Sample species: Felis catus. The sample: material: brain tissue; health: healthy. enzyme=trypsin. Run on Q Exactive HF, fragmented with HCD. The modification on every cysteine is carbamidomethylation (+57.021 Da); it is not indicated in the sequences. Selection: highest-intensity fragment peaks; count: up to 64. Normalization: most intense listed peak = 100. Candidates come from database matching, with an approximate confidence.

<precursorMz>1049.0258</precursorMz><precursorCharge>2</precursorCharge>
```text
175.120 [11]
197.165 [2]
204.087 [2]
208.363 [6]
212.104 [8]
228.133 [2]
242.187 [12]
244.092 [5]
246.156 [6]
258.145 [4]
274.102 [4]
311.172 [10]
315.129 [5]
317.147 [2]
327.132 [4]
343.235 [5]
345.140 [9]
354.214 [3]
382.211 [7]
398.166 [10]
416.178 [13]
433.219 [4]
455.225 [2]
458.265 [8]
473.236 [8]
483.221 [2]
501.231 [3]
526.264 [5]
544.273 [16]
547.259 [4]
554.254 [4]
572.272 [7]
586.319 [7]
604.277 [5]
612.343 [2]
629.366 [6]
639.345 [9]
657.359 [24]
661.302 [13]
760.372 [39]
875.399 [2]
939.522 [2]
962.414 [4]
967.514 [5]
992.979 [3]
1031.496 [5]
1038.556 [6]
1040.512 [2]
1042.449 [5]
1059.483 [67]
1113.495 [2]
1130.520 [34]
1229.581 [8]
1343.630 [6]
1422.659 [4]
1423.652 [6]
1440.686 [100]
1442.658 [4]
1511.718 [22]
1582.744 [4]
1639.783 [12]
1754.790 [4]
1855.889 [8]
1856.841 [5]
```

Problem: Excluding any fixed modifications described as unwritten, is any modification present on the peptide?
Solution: No reportable modification.

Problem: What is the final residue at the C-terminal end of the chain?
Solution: Arginine, symbol R.

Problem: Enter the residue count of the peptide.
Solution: 23 residues.

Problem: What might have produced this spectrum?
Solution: IKTDGAAPNVAPSDVGGGGGSNR
Confidence in the match: 0.99

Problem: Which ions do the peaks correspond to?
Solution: 1440.686: y16, 1059.483: y12, 760.372: y9, 1130.520: y13, 657.359: b7, 1511.718: y17, 661.302: y8, 1639.783: y19, 242.187: b2, 175.120: y1, 311.172: int. PNV, 639.345: b7-H2O, 345.140: int. TDGA, 458.265: b4, 1229.581: y14, 212.104: int. PN, 586.319: b6, 382.211: int. APNV, 629.366: a7, 1343.630: y15, 1423.652: y16-NH3, 1038.556: b11, 967.514: b10, 1042.449: y12-NH3, 244.092: int. DGA, 343.235: b3, 315.129: int. DGAA, 604.277: y7, 547.259: y6, 274.102: int. TDG, 1582.744: y18, 1422.659: y16-H2O, 433.219: y4, 1754.790: y20, 1113.495: y13-NH3, 939.522: a10, 875.399: y10, 1040.512: precursor-NH3^2+